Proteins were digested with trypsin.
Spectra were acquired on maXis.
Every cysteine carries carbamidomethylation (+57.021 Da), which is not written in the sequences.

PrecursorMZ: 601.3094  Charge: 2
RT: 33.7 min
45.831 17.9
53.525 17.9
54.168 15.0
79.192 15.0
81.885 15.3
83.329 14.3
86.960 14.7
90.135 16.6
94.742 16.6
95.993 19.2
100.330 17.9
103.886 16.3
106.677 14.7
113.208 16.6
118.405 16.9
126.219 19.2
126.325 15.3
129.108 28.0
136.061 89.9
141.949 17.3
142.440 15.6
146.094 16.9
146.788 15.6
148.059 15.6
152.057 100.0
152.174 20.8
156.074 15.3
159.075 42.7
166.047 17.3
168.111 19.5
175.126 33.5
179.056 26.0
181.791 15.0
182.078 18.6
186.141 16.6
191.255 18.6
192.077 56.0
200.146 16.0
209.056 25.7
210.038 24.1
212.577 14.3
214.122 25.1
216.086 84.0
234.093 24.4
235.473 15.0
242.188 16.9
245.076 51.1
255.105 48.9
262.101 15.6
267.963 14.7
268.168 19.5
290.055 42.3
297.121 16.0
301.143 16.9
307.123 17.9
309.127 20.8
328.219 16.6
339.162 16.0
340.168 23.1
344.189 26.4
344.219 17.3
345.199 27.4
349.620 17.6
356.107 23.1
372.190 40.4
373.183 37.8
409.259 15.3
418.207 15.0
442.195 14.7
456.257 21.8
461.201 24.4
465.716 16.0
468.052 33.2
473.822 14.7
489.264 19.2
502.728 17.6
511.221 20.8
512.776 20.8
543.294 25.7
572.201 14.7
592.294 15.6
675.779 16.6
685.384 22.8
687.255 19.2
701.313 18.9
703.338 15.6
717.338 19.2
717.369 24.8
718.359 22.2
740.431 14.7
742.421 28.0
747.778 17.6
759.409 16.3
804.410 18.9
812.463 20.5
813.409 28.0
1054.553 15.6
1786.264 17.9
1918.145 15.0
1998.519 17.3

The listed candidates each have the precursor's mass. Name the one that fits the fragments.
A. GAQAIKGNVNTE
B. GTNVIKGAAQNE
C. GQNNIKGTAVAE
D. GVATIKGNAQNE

GTNVIKGAAQNE, listed as B. The number of matched b and y ions is 2 for A, 8 for B, 3 for C and 5 for D.

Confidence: 99%
Marked peaks: 148.06 y1 | 262.10 y2 | 461.20 y4 | 717.34 y7 | 159.08 b2 | 372.19 b4 | 812.46 b9 | 1054.55 b11 | 245.08 y2-NH3 | 813.41 y8-NH3 | 456.26 y9-H2O++ | 255.11 b3-H2O | 344.19 a4 | 592.29 p-H2O++